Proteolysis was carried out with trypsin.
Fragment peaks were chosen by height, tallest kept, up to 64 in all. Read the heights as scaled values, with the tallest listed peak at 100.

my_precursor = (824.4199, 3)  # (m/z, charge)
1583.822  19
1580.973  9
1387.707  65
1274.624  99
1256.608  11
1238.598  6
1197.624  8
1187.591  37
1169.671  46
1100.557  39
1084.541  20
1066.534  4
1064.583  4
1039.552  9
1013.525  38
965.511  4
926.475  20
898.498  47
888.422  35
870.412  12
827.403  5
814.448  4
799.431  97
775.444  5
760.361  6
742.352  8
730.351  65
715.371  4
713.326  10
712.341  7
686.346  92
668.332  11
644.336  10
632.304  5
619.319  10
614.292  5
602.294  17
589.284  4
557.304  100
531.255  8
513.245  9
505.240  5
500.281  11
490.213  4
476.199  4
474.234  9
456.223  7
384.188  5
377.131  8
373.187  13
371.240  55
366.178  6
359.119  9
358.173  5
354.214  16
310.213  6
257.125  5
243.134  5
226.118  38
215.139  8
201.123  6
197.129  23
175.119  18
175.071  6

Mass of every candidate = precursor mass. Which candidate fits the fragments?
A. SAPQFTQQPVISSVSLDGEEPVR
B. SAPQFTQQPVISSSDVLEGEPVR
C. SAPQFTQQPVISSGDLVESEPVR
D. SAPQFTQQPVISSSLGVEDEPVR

Candidate B.

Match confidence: near certain
Peak identities:
175.07  internal SS
175.12  y1
197.13  internal PV
201.12  internal IS
215.14  internal LE-CO
226.12  internal PQ
243.13  internal LE
257.13  internal QQ
310.21  internal PVI
354.21  y3-NH3
358.17  internal TQQ
366.18  b4-H2O
371.24  y3
373.19  internal PQF
377.13  internal SSSD
384.19  b4
474.23  internal PQFT
500.28  y4
505.24  internal QFTQ
513.25  b5-H2O
531.26  b5
557.30  y5
602.29  internal PQFTQ
614.29  b6-H2O
632.30  b6
668.33  y6-H2O
686.35  y6
730.35  internal PQFTQQ
742.35  b7-H2O
760.36  b7
799.43  y7
870.41  b8-H2O
888.42  b8
898.50  y8
1013.53  y9
1066.53  b10-H2O
1084.54  b10
1100.56  y10
1187.59  y11
1197.62  b11
1256.61  y12-H2O
1274.62  y12
1387.71  y13
1583.82  y15